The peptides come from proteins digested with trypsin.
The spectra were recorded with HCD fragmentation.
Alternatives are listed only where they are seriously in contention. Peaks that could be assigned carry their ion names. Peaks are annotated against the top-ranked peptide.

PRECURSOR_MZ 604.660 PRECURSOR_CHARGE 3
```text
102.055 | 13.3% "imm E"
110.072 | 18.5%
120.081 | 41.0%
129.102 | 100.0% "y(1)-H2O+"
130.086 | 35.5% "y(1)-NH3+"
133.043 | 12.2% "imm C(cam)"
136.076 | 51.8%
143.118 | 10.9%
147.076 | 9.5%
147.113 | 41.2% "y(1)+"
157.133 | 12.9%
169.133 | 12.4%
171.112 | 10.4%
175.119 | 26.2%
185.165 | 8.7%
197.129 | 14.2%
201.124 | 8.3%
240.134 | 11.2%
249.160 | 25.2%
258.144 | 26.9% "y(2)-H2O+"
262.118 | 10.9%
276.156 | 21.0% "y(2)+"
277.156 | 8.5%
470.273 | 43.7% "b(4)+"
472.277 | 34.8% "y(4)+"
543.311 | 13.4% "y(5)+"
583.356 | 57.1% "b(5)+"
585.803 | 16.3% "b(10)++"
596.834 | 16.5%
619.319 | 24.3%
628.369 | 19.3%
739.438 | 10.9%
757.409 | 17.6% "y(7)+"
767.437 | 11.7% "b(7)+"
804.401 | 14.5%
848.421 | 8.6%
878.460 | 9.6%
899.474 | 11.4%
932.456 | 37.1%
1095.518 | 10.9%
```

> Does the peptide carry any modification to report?
Yes. On the peptide: carbamidomethylation on C8.

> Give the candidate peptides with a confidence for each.
ARIEIPSC[Carbamidomethyl]KDVAPVEK
Posterior probability: 0.99

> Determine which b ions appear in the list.
b4, b5, b7 and b10.

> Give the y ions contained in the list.
y1, y2, y4, y5 and y7.

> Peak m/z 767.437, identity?
Assignment for m/z 767.437: b(7)+, i.e. the first 7 residues (ARIEIPS), charge 1+.

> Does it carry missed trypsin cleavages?
The missed-cleavage count is 2, with no cut after R2 and K9.